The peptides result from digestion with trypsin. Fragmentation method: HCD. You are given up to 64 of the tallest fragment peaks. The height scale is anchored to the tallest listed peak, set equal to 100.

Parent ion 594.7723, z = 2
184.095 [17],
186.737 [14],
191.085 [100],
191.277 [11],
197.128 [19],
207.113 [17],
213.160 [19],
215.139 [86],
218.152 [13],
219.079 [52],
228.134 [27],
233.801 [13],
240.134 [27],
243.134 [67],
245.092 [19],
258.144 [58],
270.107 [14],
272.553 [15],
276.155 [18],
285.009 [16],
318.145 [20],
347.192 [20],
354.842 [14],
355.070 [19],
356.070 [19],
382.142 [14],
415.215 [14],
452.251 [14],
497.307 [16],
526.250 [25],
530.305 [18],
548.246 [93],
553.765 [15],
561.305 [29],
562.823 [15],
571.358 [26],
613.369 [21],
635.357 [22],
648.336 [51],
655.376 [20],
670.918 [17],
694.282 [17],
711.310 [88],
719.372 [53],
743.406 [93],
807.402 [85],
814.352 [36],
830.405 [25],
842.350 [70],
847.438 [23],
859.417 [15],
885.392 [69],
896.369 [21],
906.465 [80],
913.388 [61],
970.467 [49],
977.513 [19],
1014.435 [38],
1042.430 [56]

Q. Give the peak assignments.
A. 258.14 -> y2-H2O, 276.16 -> y2, 347.19 -> y3, 548.25 -> b4, 694.28 -> b5-NH3, 711.31 -> b5, 814.35 -> a6, 842.35 -> b6, 885.39 -> a7, 896.37 -> b7-NH3, 913.39 -> b7, 1014.44 -> a8, 1042.43 -> b8

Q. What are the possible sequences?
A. {"RFEDYMAEK": "near certain"}

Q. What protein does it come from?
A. Glycogen phosphorylase family protein (CT1596, Q8KC30), residues 72 to 80.